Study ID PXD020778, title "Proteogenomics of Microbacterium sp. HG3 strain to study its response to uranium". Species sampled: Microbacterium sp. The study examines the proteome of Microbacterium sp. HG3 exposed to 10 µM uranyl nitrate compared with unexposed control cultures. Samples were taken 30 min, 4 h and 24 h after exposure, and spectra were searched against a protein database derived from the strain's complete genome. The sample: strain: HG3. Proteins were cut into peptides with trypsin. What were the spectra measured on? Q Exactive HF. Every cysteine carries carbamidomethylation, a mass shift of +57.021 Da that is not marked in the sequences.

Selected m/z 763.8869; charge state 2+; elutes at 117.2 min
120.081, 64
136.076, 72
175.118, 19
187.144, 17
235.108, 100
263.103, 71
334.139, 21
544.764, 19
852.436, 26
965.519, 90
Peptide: DFAEVLTNWYIR
Certainty: 90%
Error: +1.8 ppm
Intensity explained: 93%
Residues whose order the peaks leave open: D1-F2, E4-V5, T7-I11
What each peak is: y1 (175.118), y6 (852.436), y7 (965.519), b2 (263.103), b3 (334.139), a2 (235.108), imm(F) (120.081), imm(Y) (136.076)